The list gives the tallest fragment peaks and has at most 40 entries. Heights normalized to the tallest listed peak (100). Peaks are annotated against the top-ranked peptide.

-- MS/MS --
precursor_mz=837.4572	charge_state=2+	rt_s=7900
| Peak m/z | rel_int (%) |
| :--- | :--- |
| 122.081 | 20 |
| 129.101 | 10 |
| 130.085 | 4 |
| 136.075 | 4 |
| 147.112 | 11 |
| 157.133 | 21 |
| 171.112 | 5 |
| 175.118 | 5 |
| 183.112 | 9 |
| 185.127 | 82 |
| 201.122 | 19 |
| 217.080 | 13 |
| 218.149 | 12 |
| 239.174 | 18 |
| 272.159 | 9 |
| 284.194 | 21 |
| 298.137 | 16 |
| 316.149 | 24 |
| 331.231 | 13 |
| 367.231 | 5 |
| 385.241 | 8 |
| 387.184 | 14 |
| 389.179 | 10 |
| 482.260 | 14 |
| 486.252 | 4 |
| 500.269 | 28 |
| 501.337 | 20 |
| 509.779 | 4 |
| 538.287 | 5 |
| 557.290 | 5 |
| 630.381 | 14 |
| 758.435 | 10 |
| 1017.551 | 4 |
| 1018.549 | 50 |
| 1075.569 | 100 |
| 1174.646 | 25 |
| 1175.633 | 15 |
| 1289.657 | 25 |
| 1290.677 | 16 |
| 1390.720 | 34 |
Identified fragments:
mz,ion
147.112,y1 +K
218.149,y2 +A
331.231,y3 +L
501.337,y5 +GL
630.381,y6 +E
758.435,y7 +Q
1018.549,y9 +PY
509.779,y9(2+)
1075.569,y10 +G
538.287,y10(2+)
1174.646,y11 +V
1289.657,y12 +D
1390.720,y13 +T
185.127,b2 +LA
284.194,b3 +V
385.241,b4 +T
500.269,b5 +D
129.101,y1-H2O
130.085,y1-NH3
201.122,y2-NH3
367.231,b4-H2O
482.260,b5-H2O
157.133,a2
171.112,internal AV
217.080,internal TD
272.159,internal AVT
298.137,internal VTD-H2O
316.149,internal VTD
387.184,internal AVTD
389.179,internal PYQ
136.075,Imm-Y
Sequence: LAVTDVGPYQEGLLAK
Confidence: 99%
Mods: none; Calculated monoisotopic mass: 1672.9036 Da; Precursor error: -2.2 ppm; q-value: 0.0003

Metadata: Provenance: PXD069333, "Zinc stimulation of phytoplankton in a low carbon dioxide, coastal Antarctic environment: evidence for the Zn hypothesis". Experimental condition: organism: marine phytoplankton community (marine metagenome); material: seawater particulate biomass on GFF filter; setting: coastal Antarctic surface ocean, shipboard incubation. Digestion enzyme: trypsin. Source instrument: Orbitrap Fusion.